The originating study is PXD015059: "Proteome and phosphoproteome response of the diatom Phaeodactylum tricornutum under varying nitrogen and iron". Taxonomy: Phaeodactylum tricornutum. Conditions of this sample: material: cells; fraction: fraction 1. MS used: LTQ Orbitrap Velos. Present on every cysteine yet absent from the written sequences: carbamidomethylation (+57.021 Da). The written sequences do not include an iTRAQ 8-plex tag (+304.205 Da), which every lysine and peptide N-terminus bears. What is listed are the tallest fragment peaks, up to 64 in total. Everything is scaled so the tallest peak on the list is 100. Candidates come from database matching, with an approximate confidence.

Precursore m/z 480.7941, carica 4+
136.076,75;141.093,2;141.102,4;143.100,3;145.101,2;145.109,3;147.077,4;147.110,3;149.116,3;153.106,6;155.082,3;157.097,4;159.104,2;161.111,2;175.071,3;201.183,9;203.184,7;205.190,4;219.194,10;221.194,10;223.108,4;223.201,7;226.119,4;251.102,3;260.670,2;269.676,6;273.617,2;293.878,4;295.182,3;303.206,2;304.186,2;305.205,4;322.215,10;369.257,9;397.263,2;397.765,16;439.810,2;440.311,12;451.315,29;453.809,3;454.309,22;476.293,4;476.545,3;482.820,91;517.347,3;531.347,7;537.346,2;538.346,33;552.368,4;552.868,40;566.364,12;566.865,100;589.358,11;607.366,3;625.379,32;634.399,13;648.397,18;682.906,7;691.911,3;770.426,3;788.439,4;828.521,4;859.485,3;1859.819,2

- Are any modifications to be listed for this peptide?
  No modification to report.

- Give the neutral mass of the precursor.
  The calculation (m/z − 1.00728) × 4 returns 1919.147 Da.

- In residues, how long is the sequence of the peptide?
  The peptide is 10 residues long.

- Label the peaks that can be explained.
  451.315	y1 +K
538.346	y2 +S
269.676	y2^2
625.379	y3 +S
788.439	y4 +Y
859.485	y5 +A
369.257	b1^2 +K
397.765	b2^2 +G
454.309	b3^2 +I
482.820	b4^2 +G
531.347	b5^2 +P
566.865	b6^2 +A
648.397	b7^2 +Y
691.911	b8^2 +S
260.670	y2-H2O^2
607.366	y3-H2O
304.186	y3-H2O^2
770.426	y4-H2O
682.906	b8-H2O^2
476.293	precursor-H2O^4
147.077	int(SS-CO)
155.082	int(GP)
175.071	int(SS)
223.108	int(YS-CO)
226.119	int(GPA)
251.102	int(YS)
136.076	immonium Y
305.205	tag ion
476.545	precursor-H2O^4 isotope

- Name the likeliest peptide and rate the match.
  {"KGIGPAYSSK": 0.99}

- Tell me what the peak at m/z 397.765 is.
  m/z 397.765 corresponds to b2^2, i.e. the first 2 residues (KG), charge 2+.